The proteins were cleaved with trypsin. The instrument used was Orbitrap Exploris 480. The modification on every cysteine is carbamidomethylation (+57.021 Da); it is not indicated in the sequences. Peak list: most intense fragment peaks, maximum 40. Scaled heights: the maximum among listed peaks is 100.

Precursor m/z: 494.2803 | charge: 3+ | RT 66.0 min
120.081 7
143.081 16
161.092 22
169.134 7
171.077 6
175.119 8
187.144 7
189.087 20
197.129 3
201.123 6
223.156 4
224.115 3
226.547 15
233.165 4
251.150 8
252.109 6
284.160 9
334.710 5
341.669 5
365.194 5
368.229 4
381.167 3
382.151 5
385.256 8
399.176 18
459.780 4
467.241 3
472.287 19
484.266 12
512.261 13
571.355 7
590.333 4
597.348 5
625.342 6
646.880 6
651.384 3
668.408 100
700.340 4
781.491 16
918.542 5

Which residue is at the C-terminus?
R, that is, arginine.

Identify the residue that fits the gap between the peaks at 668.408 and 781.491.
A residue mass of 113.084, that of leucine or isoleucine (L/I), matches the observed gap of 113.083.

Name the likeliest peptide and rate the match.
{"STIFNHLPVSPIR": "99%"}

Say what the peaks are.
{"120.081": "immonium F", "161.092": "a2", "169.134": "internal-PV-CO", "171.077": "b2-H2O", "175.119": "y1", "189.087": "b2", "197.129": "internal-PV", "223.156": "internal-HL-CO", "224.115": "internal-NH-CO", "251.150": "internal-HL", "252.109": "internal-NH", "284.160": "b3-H2O", "334.710": "y6++", "341.669": "b6-H2O++", "365.194": "internal-NHL", "368.229": "y3-NH3", "385.256": "y3", "399.176": "internal-FNH", "459.780": "y8++", "472.287": "y4", "512.261": "internal-IFNH", "571.355": "y5", "590.333": "y10++", "646.880": "y11++", "651.384": "y6-NH3", "668.408": "y6", "700.340": "b6", "781.491": "y7", "918.542": "y8"}

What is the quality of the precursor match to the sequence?
Error in ppm: -0.5 (calculated m/z 494.2805).